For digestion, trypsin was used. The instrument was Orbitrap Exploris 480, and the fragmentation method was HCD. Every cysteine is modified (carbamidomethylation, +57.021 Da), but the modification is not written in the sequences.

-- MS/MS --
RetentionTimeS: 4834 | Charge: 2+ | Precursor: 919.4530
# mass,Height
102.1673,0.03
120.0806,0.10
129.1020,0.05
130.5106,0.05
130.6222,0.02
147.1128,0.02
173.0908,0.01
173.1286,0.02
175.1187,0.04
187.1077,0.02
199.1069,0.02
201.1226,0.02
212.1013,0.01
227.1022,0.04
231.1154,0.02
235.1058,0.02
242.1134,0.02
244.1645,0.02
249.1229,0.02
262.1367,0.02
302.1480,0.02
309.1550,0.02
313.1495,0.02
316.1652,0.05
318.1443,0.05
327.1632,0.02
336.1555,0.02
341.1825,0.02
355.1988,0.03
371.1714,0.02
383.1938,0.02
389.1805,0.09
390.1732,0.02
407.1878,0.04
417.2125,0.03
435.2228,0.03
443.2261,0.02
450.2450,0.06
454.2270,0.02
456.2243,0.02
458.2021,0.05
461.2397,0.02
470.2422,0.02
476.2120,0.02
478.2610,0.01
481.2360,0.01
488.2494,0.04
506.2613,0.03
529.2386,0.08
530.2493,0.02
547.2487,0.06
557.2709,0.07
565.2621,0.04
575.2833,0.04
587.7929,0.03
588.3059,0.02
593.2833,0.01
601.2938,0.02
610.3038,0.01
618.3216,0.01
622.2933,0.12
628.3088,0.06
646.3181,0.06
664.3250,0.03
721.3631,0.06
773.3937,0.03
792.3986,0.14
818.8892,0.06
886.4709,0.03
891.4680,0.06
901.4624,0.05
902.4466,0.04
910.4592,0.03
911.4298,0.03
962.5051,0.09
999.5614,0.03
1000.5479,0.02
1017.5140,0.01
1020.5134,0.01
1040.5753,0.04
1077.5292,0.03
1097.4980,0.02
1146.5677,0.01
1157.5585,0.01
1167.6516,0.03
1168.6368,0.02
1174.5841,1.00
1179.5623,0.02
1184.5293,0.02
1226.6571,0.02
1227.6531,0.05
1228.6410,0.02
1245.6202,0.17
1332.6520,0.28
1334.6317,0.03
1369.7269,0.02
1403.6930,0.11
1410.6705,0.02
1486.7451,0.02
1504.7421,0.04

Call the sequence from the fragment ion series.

Converting the precursor at m/z 919.4530 (2+) to neutral mass gives 1836.891 Da.

y series | from C-terminus | start H2O + H+ (19.018):
y1 175.1187: +156.1009 = R
y3 450.2450: +275.1263 = maybe F + Q, or K + M(+15.99); order not shown
y5 622.2933: +172.0483 = maybe D + G; order not shown
y6 721.3631: +99.0698 = V
y7 792.3986: +71.0355 = A
y8 891.4680: +99.0694 = V
y9 962.5051: +71.0371 = A
y10 1077.5292: +115.0241 = D
y11 1174.5841: +97.0549 = P
y12 1245.6202: +71.0361 = A
y13 1332.6520: +87.0318 = S
y14 1403.6930: +71.0410 = A
y15 1504.7421: +101.0491 = T
What remains between the final y ion and the whole peptide (MH+)? 333.16 = maybe F + W; order not shown

b fragments, read from the N-terminus, starting with one proton (1.007):
b2 187.1077: +186.1004 = maybe S + V; order not shown
b4 435.2228: +248.1151 = maybe F + T; order not shown
b5 506.2613: +71.0385 = A
b7 664.3250: +158.0637 = maybe A + S, or G + T; order not shown

Joining the ladders at b 187.1077 and y 1504.7421: 147.06 = F

The steps fix [186.1004 Da]FTASAPDAVAV[172.0483 Da][275.1263 Da]R, where a mass stands for residues that they leave open.

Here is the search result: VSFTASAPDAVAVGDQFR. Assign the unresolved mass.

VS weighs 186.100, for the gap of 186.1004.
GD weighs 172.048, for the gap of 172.0483.
QF weighs 275.127, for the gap of 275.1263.
The whole peptide comes to 1836.901 Da, against 1836.891 measured.

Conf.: 0.99
Fragment assignments: [(120.08, "immonium F"), (173.09, "internal TA"), (175.12, "y1"), (187.11, "b2"), (235.11, "internal SF"), (249.12, "internal FT"), (316.17, "b3-H2O"), (318.14, "internal SFT-H2O"), (327.16, "internal ASAP"), (336.16, "internal SFT"), (383.19, "internal PDAV"), (417.21, "b4-H2O"), (435.22, "b4"), (450.25, "y3"), (454.23, "internal PDAVA"), (488.25, "b5-H2O"), (506.26, "b5"), (575.28, "b6-H2O"), (587.79, "y11^2+"), (622.29, "y5"), (646.32, "b7-H2O"), (664.33, "b7"), (721.36, "y6"), (792.40, "y7"), (891.47, "y8"), (910.46, "precursor-H2O^2+"), (962.51, "y9"), (1077.53, "y10"), (1157.56, "y11-NH3"), (1174.58, "y11"), (1245.62, "y12"), (1332.65, "y13"), (1403.69, "y14"), (1504.74, "y15")]